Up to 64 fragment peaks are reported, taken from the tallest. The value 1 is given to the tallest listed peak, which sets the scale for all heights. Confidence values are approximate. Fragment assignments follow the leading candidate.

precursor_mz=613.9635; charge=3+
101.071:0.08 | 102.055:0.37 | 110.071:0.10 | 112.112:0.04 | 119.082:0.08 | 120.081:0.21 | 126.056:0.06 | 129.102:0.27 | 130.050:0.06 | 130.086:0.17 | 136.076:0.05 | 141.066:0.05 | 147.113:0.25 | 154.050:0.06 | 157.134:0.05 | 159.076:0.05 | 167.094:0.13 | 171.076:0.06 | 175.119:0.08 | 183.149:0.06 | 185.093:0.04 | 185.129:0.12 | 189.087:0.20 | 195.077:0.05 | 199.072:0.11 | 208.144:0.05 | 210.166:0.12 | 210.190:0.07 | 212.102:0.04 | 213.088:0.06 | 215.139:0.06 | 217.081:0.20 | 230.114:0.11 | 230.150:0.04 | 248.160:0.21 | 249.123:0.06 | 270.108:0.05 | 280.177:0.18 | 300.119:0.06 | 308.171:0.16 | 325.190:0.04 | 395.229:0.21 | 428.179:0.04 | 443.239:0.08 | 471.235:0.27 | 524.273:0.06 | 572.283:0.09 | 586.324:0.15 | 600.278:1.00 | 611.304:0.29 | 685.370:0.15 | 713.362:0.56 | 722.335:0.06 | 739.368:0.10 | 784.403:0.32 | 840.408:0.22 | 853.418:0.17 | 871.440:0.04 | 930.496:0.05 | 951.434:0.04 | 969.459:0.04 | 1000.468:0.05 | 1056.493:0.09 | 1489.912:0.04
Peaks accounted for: 147.113 (y1), 248.160 (y2), 395.229 (y3), 524.273 (y4), 611.304 (y5), 739.368 (y6), 840.408 (y7), 969.459 (y8), 1056.493 (y9), 308.171 (b2), 471.235 (b3), 600.278 (b4), 713.362 (b5), 784.403 (b6), 871.440 (b7), 1000.468 (b8), 129.102 (y1-H2O), 130.086 (y1-NH3), 230.150 (y2-H2O), 722.335 (y6-NH3), 951.434 (y8-H2O), 853.418 (b7-H2O), 167.094 (a1), 280.177 (a2), 443.239 (a3), 572.283 (a4), 685.370 (a5), 141.066 (int(AS-H2O)), 157.134 (int(IA-CO)), 159.076 (int(AS)), 185.129 (int(IA)), 189.087 (int(SE-CO)), 199.072 (int(SE-H2O)), 212.102 (int(TQ-H2O)), 217.081 (int(SE)), 230.114 (int(TQ)), 249.123 (int(FT)), 101.071 (Imm-Q), 102.055 (Imm-E), 110.071 (Imm-H), 120.081 (Imm-F), 136.076 (Imm-Y)
Match: [+57.0215]-HLYEIASETQSEFTK
How sure: 60%
Close rivals: H[+57.0215]LYEIASETQSEFTK (prob. 15%)
The site of the modification is ambiguous.

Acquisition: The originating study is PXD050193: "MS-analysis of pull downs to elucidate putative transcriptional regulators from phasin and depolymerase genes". Species of origin: Cupriavidus necator H16. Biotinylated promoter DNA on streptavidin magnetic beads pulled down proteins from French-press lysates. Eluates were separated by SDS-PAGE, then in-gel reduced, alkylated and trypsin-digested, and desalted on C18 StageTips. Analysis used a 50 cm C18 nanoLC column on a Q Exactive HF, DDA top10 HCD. Recorded for this sample: strain: Re2058/pCB113 (derived from H16); material: promoter pull-down eluate from crude protein extract; medium: mineral salts medium with canola oil and urea; treatment: promoter DNA pull-down. Proteins were subjected to digestion with trypsin. The peptides were measured on Q Exactive HF. Multiply charged fragments may be listed at their singly charged m/z, since the data were charge-deconvoluted.